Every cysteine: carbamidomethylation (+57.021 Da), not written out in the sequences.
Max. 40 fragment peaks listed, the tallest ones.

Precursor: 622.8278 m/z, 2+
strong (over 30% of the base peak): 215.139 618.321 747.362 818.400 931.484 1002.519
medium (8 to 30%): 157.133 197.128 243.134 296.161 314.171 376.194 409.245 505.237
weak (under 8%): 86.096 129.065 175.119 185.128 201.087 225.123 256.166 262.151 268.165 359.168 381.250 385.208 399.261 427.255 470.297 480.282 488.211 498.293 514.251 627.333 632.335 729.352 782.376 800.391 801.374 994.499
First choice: EIALAEIENSR
How sure: confident
Modifications: none; Chemical formula: C52H89N15O20; Calculated mass: 1243.6408 Da; Precursor mass error: +0.2 ppm; Intensity explained: 94%; Cleavages seen: 9 of 10; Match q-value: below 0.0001; Source protein: Plastid division protein PDV2 (KIW84_075564, A0A9D4VVP6); Position in protein: 78-88; Measured neutral mass: 1243.641 Da; Order not shown by the fragments: E1-I2
Matched peaks:
m/z 175.119: y(1)
m/z 262.151: y(2)
m/z 376.194: y(3)
m/z 505.237: y(4)
m/z 618.321: y(5)
m/z 747.362: y(6)
m/z 818.400: y(7)
m/z 931.484: y(8)
m/z 1002.519: y(9)
m/z 243.134: b(2)
m/z 314.171: b(3)
m/z 427.255: b(4)
m/z 498.293: b(5)
m/z 627.333: b(6)
m/z 359.168: y(3)-NH3
m/z 488.211: y(4)-NH3
m/z 729.352: y(6)-H2O
m/z 800.391: y(7)-H2O
m/z 801.374: y(7)-NH3
m/z 225.123: b(2)-H2O
m/z 296.161: b(3)-H2O
m/z 409.245: b(4)-H2O
m/z 480.282: b(5)-H2O
m/z 215.139: a(2)
m/z 399.261: a(4)
m/z 470.297: a(5)
m/z 157.133: int IA-CO
m/z 185.128: int IA
m/z 201.087: int AE
m/z 256.166: int ALA
m/z 385.208: int ALAE
m/z 86.096: Imm-L/I

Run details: Species: Lathyrus oleraceus. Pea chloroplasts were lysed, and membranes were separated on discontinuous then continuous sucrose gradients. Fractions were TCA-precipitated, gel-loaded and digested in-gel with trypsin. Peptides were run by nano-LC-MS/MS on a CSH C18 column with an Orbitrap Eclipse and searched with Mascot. Digested with trypsin. These spectra were measured on Orbitrap Eclipse.